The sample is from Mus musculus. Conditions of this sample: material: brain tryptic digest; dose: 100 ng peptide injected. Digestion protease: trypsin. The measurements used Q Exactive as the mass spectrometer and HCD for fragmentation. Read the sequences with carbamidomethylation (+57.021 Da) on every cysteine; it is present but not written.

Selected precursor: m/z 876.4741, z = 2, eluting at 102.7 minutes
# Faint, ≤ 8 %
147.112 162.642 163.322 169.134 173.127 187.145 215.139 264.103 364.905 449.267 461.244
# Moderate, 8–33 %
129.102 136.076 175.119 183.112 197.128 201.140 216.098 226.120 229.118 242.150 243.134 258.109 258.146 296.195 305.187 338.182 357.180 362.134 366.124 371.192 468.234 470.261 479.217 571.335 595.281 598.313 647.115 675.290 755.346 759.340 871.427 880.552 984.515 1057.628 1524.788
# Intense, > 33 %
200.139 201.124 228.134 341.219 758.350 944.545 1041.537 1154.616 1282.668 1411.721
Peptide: NLIEQIGLLYQEYR (99%)
Mods: none
Formula: C80H126N20O24
Theoretical neutral mass: 1750.9254 Da
Precursor mass error: +4.7 ppm
Bonds covered: 11 of 13
Protein: Ephexin-1 (Ngef, Q8CHT1)
Measured neutral mass: 1750.934 Da
Residues whose order the peaks leave open: N1-L2, Q11-E12
Labelled peaks:
immonium Y: 136.076
y1+: 175.119
a2+: 200.139
int. IE-CO: 215.139
b2+: 228.134
int. QI: 242.150
int. IE: 243.134
int. EQ: 258.109
y2+: 338.182
b3+: 341.219
int. IEQ: 371.192
b4+: 470.261
y4+: 595.281
b5+: 598.313
y5+: 758.350
y6+: 871.427
y7+: 984.515
y8+: 1041.537
y9+: 1154.616
y10+: 1282.668
y11+: 1411.721
y12+: 1524.788